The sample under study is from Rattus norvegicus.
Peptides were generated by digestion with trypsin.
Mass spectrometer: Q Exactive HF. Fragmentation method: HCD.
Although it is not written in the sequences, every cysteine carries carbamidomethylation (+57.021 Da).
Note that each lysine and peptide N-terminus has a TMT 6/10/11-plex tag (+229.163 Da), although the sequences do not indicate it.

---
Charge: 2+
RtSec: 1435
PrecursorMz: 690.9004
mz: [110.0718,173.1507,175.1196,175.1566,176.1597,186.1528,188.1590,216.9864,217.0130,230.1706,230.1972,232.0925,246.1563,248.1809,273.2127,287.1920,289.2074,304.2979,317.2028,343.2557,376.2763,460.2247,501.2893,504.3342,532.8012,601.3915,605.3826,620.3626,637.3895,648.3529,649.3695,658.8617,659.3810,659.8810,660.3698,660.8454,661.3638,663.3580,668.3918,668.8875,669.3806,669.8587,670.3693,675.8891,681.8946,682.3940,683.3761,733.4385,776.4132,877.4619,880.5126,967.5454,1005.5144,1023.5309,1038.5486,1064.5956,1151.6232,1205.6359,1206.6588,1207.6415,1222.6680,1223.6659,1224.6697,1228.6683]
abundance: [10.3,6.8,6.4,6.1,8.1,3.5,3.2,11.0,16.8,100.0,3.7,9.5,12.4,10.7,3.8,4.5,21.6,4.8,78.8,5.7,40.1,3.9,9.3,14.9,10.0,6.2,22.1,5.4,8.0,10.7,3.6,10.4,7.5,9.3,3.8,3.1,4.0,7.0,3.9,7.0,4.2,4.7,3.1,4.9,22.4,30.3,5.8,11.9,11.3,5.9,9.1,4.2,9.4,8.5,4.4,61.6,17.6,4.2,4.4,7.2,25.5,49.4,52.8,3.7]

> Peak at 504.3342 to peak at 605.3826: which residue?
Between the peaks lies a gap of 101.0484, matching threonine (T), for which the residue mass is 101.0477.

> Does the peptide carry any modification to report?
None.

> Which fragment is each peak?
- cleaved tag, 230.1706
- b1, 317.2028
- y7, 1064.5956
- y1, 376.2763
- p-NH3^2+, 682.3940
- p-H2O^2+, 681.8946
- y3, 605.3826
- a1, 289.2074
- y2, 504.3342
- y4, 733.4385
- b5, 776.4132
- b4, 648.3529
- y7^2+, 532.8012
- b7, 1005.5144
- b3, 501.2893
- y5, 880.5126
- b6, 877.4619
- a4, 620.3626
- y6, 967.5454

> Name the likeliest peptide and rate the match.
SPSFQTQK
Confidence: confident